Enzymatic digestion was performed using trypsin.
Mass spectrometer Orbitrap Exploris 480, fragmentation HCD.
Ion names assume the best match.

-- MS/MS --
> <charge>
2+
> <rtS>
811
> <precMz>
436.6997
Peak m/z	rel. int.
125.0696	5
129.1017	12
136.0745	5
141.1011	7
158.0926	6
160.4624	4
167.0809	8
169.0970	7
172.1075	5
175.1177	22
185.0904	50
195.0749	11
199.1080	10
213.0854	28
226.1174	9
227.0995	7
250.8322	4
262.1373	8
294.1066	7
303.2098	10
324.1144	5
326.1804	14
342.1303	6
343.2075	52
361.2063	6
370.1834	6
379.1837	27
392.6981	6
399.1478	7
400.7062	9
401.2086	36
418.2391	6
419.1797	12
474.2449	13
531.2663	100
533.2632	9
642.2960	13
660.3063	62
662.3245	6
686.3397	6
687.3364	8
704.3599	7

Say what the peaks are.
141.1011: internal PA-CO; 158.0926: y1-NH3; 169.0970: internal PA; 175.1177: y1; 185.0904: a2; 195.0749: b2-H2O; 199.1080: internal PE-CO; 213.0854: b2; 227.0995: internal PE; 324.1144: b3-H2O; 326.1804: y3-NH3; 342.1303: b3; 343.2075: y3; 379.1837: y7++; 399.1478: b4; 474.2449: y4; 531.2663: y5; 642.2960: y6-H2O; 660.3063: y6

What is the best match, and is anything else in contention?
1. DPEGMPAR, 99%

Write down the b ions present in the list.
b2, b3 and b4.

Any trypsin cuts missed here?
None.

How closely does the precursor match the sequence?
The computed m/z is 436.7002; the error is therefore -1.1 ppm.

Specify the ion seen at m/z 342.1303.
The annotation at m/z 342.1303 is b3, which stands for the first 3 residues (DPE), charge 1+.